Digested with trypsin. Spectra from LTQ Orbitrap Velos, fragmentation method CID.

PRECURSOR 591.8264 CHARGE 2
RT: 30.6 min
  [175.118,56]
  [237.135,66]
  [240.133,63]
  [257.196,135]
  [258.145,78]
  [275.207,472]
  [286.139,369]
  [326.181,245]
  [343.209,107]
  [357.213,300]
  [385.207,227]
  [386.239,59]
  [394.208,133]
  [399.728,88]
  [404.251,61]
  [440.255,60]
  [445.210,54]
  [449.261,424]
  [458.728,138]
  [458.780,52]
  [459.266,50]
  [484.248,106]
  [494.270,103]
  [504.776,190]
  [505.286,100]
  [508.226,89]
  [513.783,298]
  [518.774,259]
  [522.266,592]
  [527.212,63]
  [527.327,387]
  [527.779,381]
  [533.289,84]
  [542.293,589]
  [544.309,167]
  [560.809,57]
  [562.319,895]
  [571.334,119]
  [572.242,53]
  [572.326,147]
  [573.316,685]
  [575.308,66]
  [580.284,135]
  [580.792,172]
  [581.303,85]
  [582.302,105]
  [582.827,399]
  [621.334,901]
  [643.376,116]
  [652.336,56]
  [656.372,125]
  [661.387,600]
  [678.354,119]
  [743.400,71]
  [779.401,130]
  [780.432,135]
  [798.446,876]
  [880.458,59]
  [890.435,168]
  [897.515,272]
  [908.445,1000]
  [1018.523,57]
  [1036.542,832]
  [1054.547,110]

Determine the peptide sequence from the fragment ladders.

The precursor is at m/z 591.8264, its charge is 2+, and its neutral mass is 1181.638 Da.

The y series is read from the C-terminus and starts from water plus a proton (19.018):
y2 275.207: +256.189 = perhaps K + K
y3 404.251: +129.044 = E
y5 562.319: +158.068 = perhaps A + S, or G + T (order unknown)
y6 661.387: +99.068 = V
y7 798.446: +137.059 = H
y8 897.515: +99.069 = V
Delta mass, final y ion to intact peptide (MH+): 285.13 = perhaps E + R, or V + W (order unknown)

b ladder, starting at 1.007 for a proton, read from the N-terminus:
b(n) 286.139: +285.132 = perhaps E + R, or V + W (order unknown)
b(n) 385.207: +99.068 = V
b(n) 522.266: +137.059 = H
b(n) 621.334: +99.068 = V
b(n) 678.354: +57.020 = G
b(n) 779.401: +101.047 = T
b(n) 908.445: +129.044 = E
b(n) 1036.542: +128.097 = K
End of the b ladder to MH+ - H2O: 128.09 = K

These singly charged ions give only part of the sequence: [gap 285.132]VHVGTEKK.

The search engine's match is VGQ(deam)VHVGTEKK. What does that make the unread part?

VGQ(deam) weighs 285.132, for the gap of 285.132.
The peptide's calculated mass is 1181.640 Da.

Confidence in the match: 0.99
Identified fragments: 237.135 = int. VH, 257.196 = y2-H2O, 258.145 = a3, 275.207 = y2, 286.139 = b3, 357.213 = a4, 385.207 = b4, 386.239 = y3-H2O, 399.728 = y7++, 404.251 = y3, 440.255 = y8-H2O++, 449.261 = y8++, 494.270 = a5, 504.776 = y9-H2O++, 513.783 = y9++, 518.774 = b10++, 522.266 = b5, 533.289 = y10-H2O++, 542.293 = y10++, 544.309 = y5-H2O, 562.319 = y5, 582.827 = parent-H2O++, 621.334 = b6, 643.376 = y6-H2O, 661.387 = y6, 678.354 = b7, 779.401 = b8, 780.432 = y7-H2O, 798.446 = y7, 890.435 = b9-H2O, 897.515 = y8, 908.445 = b9, 1018.523 = b10-H2O, 1036.542 = b10